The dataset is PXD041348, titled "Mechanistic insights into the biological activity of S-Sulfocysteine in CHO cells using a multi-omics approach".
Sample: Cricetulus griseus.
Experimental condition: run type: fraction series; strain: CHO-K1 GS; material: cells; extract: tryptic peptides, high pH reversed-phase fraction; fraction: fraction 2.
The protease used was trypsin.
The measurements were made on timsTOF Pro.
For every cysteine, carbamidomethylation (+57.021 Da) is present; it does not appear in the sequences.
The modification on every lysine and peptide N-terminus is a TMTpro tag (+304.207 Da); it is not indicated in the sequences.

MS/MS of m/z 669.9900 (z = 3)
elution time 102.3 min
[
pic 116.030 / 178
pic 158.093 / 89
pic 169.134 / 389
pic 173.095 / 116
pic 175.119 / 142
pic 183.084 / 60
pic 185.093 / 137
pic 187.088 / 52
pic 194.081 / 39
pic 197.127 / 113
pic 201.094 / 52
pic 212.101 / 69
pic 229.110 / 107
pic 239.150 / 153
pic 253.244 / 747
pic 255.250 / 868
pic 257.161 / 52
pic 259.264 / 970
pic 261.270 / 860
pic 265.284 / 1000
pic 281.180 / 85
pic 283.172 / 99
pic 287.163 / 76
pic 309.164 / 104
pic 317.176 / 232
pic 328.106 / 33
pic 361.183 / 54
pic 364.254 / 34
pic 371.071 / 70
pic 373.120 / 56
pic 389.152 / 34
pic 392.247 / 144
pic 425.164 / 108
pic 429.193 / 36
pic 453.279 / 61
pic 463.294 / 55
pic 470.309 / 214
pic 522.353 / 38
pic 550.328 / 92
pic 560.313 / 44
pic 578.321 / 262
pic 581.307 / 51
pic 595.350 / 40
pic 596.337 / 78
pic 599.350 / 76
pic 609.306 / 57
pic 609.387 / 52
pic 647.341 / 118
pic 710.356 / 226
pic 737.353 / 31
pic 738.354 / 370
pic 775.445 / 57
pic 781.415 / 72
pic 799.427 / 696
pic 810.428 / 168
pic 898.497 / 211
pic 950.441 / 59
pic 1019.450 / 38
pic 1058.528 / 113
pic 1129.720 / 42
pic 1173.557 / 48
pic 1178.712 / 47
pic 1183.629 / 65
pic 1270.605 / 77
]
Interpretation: SWCPDCVEAEPVVR
Confidence: secure, 99%
Molecular formula: C80[13C]7H135N21[15N]2O27S2; Share of listed intensity explained: 29%; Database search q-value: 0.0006
Peak assignments: y1 (175.119), y4 (470.309), y5 (599.350), y7 (799.427), y8 (898.497), y9 (1058.528), y10 (1173.557), y11 (1270.605), b1 (392.247), b2 (578.321), b3 (738.354), b5 (950.441), y1-NH3 (158.093), y2-NH3 (257.161), y4-NH3 (453.279), y7-H2O (781.415), b2-H2O (560.313), a1 (364.254), a2 (550.328), a3 (710.356), CPD internal (373.120)